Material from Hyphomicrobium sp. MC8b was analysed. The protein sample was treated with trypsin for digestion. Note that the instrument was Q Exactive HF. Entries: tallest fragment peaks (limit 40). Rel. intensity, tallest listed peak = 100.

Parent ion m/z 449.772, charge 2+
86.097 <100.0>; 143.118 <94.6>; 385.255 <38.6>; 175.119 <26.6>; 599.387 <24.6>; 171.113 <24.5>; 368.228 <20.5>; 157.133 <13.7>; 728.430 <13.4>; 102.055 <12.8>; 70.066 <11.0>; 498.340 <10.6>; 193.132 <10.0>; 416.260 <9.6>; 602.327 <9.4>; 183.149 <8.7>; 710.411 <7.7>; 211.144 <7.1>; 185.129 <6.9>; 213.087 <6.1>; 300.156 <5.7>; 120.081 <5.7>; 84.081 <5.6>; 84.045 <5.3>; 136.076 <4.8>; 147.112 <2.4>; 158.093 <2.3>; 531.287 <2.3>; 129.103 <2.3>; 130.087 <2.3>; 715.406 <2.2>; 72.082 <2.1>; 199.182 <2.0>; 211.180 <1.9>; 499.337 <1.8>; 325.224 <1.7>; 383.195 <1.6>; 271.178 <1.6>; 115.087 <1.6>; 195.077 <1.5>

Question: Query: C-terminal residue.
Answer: Arginine, i.e. R.

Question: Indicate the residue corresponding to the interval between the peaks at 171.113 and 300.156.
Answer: The distance between the peaks is 129.043, which fits the residue mass of glutamate (E), 129.043.

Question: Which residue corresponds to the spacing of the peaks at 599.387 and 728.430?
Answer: Taking the difference yields 129.043, in agreement with glutamate (E), residue mass 129.043.

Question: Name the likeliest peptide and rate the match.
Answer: GLETLPIR
Probability: 99%

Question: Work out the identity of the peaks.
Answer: imm(L/I) (86.097), a2 (143.118), y3 (385.255), y1 (175.119), y5 (599.387), b2 (171.113), y3-NH3 (368.228), y6 (728.430), imm(E) (102.055), imm(P) (70.066), y4 (498.340), int(LP-CO) (183.149), int(LP) (211.144), b3 (300.156), imm(E-H2O) (84.045), y1-NH3 (158.093), b4-H2O (383.195), y2-NH3 (271.178)

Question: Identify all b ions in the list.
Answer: b2 and b3.